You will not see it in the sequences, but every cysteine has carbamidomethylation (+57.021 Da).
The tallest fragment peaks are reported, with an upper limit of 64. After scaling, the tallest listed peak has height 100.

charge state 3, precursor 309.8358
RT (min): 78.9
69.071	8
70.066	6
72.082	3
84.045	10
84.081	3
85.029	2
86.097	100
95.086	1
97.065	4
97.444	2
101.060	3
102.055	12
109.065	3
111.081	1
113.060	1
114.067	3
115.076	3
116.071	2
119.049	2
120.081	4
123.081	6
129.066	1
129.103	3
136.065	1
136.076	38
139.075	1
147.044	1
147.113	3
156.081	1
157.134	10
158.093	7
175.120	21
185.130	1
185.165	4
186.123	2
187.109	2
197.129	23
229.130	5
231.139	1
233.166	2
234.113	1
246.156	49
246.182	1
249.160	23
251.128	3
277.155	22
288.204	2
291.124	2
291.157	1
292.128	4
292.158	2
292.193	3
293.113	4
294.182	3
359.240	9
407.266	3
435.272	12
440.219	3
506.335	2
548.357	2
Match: YLYEIAR - 90%
Explained intensity: 68% | Bond coverage: 5 of 6 | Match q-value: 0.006 | Order not shown by the fragments: Y1-L2
Fragment ions:
ion	m/z
imm E-H2O	84.045
imm L/I	86.097
imm E	102.055
imm Y	136.076
int. IA-CO	157.134
y1-NH3	158.093
y1	175.120
int. IA	185.130
y2-NH3	229.130
y2	246.156
a2	249.160
b2	277.155
int. YE	293.113
y3	359.240
b3	440.219

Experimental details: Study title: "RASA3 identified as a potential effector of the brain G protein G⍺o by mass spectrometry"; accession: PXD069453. The sample is from Mus musculus. Proteolysis was carried out with trypsin. The mass spectrometer used was Q Exactive Plus, with HCD as the fragmentation method.